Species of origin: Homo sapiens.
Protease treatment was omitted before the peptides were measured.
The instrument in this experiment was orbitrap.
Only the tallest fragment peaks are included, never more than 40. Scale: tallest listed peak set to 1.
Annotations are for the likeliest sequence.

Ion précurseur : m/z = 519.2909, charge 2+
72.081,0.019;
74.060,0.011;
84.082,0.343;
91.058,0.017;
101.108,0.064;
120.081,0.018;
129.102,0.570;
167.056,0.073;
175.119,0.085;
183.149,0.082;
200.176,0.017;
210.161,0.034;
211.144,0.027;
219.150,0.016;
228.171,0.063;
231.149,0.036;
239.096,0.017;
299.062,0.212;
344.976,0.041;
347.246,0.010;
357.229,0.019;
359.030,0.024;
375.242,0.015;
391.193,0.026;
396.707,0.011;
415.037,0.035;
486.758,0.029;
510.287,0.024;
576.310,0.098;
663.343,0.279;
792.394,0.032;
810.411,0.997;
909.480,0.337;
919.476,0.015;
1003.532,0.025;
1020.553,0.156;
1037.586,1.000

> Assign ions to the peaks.
175.12 = y1+ +R | 391.19 = y3+ +SE | 576.31 = y5+ +GK | 663.34 = y6+ +S | 810.41 = y7+ +F | 909.48 = y8+ +V | 228.17 = b2+ +KV | 375.24 = b3+ +F | 792.39 = y7-H2O+ | 396.71 = y7-H2O++ | 210.16 = b2-H2O+ | 211.14 = b2-NH3+ | 357.23 = b3-H2O+ | 101.11 = a1+ | 200.18 = a2+ | 347.25 = a3+ | 510.29 = precursor-H2O++ | 72.08 = imm(V) | 84.08 = imm(K-NH3) | 120.08 = imm(F)

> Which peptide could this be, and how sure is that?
{"KVFSGKSER": 0.99}

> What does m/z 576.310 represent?
For m/z 576.310, the assignment is y5+: the last 5 residues (GKSER), charge 1+.

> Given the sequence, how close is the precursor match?
Theoretical m/z 519.2905; mass error +0.7 ppm.

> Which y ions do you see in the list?
y1, y3, y5, y6, y7 and y8.